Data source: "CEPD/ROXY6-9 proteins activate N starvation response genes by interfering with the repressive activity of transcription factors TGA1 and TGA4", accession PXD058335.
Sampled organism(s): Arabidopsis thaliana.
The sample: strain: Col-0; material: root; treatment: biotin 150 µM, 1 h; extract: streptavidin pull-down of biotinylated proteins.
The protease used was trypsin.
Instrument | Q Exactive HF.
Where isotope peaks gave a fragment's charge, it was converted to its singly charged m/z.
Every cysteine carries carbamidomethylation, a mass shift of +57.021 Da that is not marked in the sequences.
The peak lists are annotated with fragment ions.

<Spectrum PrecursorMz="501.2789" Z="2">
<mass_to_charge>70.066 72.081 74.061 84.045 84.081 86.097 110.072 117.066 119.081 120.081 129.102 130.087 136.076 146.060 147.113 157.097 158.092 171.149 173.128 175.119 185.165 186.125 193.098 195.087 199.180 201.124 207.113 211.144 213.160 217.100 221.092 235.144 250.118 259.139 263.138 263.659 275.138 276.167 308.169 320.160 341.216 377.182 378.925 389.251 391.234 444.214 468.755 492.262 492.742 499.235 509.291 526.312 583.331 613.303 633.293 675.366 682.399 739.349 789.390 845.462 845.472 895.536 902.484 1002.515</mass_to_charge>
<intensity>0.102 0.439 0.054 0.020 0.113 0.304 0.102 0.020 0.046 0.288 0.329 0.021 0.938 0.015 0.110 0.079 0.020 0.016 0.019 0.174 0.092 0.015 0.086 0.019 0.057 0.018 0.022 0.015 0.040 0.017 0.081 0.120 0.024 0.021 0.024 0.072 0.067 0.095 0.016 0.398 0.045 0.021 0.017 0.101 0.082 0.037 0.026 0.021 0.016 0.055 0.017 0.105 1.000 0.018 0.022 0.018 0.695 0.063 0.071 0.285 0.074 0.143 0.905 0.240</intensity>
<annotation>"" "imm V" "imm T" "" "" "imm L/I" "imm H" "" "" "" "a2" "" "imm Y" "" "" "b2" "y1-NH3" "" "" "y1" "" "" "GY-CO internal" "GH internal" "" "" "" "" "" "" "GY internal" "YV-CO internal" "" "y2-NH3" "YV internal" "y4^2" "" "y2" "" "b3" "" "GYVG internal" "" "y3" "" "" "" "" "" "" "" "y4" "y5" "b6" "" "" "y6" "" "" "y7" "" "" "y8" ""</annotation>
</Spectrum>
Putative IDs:
#1 VGYVGHITR: near certain, 99%
Mods: none; Calculated mass: 1000.5454 Da; Precursor mass error: -2.2 ppm; Matched intensity: 76%; Bond coverage: 8 of 8; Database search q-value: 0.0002; Precursor neutral mass: 1000.543 Da